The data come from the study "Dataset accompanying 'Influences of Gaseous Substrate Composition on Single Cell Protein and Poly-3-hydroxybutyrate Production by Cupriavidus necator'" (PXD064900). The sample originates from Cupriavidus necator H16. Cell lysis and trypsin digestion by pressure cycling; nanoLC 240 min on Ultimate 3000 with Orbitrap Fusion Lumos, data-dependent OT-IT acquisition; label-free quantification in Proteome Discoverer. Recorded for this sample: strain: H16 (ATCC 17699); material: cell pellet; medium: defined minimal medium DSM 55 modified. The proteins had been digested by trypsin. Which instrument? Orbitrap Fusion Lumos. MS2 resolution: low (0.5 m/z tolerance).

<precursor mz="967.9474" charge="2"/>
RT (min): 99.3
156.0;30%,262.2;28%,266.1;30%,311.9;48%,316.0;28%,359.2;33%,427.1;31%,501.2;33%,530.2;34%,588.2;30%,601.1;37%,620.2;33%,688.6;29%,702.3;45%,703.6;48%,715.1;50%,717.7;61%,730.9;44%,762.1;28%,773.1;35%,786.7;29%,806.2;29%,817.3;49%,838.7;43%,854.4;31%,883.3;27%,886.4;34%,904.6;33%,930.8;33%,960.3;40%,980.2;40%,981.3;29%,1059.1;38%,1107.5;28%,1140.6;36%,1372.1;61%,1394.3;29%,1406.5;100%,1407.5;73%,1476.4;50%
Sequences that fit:
  VGAGPFPSELYDNDNPSR 90%
Calculated mass: 1933.8806 Da | Precursor error: -0.2 ppm | Bond coverage: 8 of 17
Annotation: 262.2 = y2+; 359.2 = y3+; 588.2 = y5+; 702.3 = y6+; 703.6 = y12++; 817.3 = y7+; 854.4 = y15++; 980.2 = y8+; 981.3 = y8+ isotope; 1406.5 = y12+; 1407.5 = y12+ isotope